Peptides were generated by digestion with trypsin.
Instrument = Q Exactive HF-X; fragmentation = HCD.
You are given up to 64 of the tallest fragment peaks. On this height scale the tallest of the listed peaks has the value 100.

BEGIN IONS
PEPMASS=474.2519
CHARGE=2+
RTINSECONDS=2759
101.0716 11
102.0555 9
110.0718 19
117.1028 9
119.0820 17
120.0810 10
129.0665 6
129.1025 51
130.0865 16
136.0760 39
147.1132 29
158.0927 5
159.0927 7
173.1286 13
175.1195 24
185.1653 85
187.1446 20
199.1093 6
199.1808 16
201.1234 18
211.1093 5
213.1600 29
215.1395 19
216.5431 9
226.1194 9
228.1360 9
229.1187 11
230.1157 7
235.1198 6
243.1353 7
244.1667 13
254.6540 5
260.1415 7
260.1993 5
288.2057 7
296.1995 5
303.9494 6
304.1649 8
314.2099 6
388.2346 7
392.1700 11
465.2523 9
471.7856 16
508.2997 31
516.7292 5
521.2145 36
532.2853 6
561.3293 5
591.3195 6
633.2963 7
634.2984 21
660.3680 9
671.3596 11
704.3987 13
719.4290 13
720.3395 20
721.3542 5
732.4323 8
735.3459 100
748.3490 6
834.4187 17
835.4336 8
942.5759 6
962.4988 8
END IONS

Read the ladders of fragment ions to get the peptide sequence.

Given a precursor m/z of 474.2519 and a charge of 2+, the neutral mass equals 946.489 Da.

y ladder, read from the C-terminal end, beginning with water plus a proton (19.018):
y1 175.1195: +156.1017 = R
y3 392.1700: +217.0505 = perhaps C(+57.02) + G (order unknown)
y4 521.2145: +129.0445 = E
y5 634.2984: +113.0839 = L/I
y6 735.3459: +101.0475 = T
y7 834.4187: +99.0728 = V
Interval from the last y ion to the full peptide (MH+): 113.08 = L/I

Reading from the N-terminal end, the b series starts at a proton (1.007):
b2 213.1600: +212.1527 = perhaps L/I + V (order unknown)
b3 314.2099: +101.0499 = T

Together the steps give LVTLE<gap 217.0505>R, with each open stretch written as its mass. L = Leu or Ile.

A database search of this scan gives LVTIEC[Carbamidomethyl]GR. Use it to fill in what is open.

- C[Carbamidomethyl]G: calculated 217.052, observed 217.0505
The peptide's calculated mass is 946.491 Da.

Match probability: 0.99
Explained peaks:
102.0555: E immonium
158.0927: y1-NH3
175.1195: y1
185.1653: a2
213.1600: b2
296.1995: b3-H2O
314.2099: b3
392.1700: y3
465.2523: precursor-H2O^2
521.2145: y4
634.2984: y5
735.3459: y6
834.4187: y7